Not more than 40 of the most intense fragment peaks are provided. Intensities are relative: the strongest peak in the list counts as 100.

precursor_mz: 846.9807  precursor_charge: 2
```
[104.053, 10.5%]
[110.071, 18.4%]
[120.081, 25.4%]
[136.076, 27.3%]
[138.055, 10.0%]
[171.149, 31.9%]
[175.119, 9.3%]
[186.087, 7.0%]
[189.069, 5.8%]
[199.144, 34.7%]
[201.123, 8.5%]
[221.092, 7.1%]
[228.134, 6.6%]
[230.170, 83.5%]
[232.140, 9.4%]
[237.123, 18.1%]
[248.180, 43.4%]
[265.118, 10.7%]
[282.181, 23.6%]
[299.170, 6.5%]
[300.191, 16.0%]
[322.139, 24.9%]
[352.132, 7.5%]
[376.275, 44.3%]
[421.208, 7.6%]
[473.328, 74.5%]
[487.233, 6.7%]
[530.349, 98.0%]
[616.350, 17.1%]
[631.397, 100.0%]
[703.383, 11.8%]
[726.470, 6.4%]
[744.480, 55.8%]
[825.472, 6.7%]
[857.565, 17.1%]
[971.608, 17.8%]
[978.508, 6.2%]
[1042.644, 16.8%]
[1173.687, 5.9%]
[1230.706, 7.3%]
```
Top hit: VVTYGMANLLTGPK[TMT6plex] [99%]
Molecular formula: C74[13C]4H130N17[15N]O21S
Cleavages seen: 12 of 13
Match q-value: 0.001
Species: Mus musculus
Observed mass: 1691.947 Da
Annotation: 104.053 is immonium M | 136.076 is immonium Y | 171.149 is a2 | 186.087 is internal-AN | 189.069 is internal-GM | 199.144 is b2 | 201.123 is internal-VT | 221.092 is internal-YG | 228.134 is internal-NL | 230.170 is tag ion | 237.123 is internal-TY-28 | 265.118 is internal-TY | 282.181 is b3-18 | 299.170 is internal-ANL | 300.191 is b3 | 322.139 is internal-TYG | 352.132 is internal-YGM | 376.275 is y1 | 421.208 is internal-VTYG | 473.328 is y2 | 530.349 is y3 | 631.397 is y4 | 726.470 is y5-18 | 744.480 is y5 | 857.565 is y6 | 971.608 is y7 | 1042.644 is y8 | 1173.687 is y9 | 1230.706 is y10

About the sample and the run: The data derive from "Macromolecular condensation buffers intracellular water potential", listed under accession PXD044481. The sample comes from Mus musculus. Experimental condition: material: primary lung fibroblasts; tmt channels: control, hypoosmotic, hyperosmotic, low temperature, high temperature (duplicates) mixed in one run. The proteins were cleaved with trypsin. The mass spectrometer used was Q Exactive, with HCD as the fragmentation method.